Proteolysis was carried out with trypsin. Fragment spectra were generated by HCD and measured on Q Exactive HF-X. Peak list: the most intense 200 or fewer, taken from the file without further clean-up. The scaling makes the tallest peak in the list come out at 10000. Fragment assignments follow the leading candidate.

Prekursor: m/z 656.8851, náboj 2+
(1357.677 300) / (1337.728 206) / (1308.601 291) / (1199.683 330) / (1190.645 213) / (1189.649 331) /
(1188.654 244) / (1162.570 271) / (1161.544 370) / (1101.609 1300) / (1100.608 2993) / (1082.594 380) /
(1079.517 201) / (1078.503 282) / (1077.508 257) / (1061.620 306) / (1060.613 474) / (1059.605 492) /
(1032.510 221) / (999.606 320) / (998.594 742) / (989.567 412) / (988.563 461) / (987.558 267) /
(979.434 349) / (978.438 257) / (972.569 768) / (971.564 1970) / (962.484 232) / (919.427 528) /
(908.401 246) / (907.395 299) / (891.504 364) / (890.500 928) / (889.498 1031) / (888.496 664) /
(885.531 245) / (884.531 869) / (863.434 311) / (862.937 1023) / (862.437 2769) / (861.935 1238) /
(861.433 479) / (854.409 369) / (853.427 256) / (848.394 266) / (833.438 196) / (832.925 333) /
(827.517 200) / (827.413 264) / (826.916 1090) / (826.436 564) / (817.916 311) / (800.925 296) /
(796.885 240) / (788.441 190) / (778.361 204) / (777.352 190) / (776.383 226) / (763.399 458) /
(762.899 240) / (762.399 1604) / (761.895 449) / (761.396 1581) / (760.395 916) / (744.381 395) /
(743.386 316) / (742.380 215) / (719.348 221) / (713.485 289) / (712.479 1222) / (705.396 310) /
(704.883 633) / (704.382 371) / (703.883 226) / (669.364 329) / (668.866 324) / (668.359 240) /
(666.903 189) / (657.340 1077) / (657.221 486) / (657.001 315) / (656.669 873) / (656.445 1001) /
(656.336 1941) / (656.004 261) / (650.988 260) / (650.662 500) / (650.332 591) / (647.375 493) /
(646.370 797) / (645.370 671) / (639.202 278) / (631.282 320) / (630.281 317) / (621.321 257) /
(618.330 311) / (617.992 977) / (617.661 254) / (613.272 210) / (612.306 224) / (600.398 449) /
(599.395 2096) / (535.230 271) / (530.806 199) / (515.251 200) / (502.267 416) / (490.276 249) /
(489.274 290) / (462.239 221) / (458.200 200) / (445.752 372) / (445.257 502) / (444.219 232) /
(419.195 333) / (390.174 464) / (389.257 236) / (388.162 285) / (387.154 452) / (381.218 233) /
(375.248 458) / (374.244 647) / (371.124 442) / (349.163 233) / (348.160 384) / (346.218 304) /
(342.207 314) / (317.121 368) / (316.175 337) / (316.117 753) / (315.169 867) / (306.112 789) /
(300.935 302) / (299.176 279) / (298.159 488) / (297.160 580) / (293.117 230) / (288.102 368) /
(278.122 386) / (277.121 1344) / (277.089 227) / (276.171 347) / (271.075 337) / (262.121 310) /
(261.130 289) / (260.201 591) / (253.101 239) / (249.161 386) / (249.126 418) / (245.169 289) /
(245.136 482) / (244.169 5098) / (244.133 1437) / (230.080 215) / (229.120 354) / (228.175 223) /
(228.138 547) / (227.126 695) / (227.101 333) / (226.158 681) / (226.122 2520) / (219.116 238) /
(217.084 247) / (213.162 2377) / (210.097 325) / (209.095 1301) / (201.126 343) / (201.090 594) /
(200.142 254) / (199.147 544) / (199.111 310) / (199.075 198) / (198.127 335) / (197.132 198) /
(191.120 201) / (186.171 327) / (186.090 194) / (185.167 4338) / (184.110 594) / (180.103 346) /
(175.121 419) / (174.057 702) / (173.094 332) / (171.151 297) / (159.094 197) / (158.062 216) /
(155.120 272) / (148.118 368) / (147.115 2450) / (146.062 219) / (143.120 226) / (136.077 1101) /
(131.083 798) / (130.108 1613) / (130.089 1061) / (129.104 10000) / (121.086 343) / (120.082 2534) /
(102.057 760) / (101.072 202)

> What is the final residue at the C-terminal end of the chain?
Residue: arginine (R).

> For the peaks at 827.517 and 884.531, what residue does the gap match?
Observed 57.014, residue mass 57.021, matched to glycine (G).

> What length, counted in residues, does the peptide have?
Length: 12 residues.

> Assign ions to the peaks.
175.121,y1 +R
276.171,y2 +T
389.257,y3 +L
599.395,y5 +PI
712.479,y6 +L
827.517,y7 +D
884.531,y8 +G
971.564,y9 +S
1100.608,y10 +E
1199.683,y11 +V
213.162,b2 +IV
342.207,b3 +E
1082.594,y10-H2O
185.167,a2
102.057,imm(E)
186.171,a2 isotope
600.398,y5 isotope
713.485,y6 isotope
885.531,y8 isotope
972.569,y9 isotope
1101.609,y10 isotope

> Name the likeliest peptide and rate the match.
IVESGDLPILTR
Probability: 99%
Looks chimeric with: DKAEDAFEAVKDGVDNLK, 3+, precursor 655.33. Ions: y1 147.115, b2 244.133, y2 260.201, b3 315.169, y3 374.244, y4 489.274, b6 630.281, y7 760.395, b7 777.352, y8 888.496, y9 987.558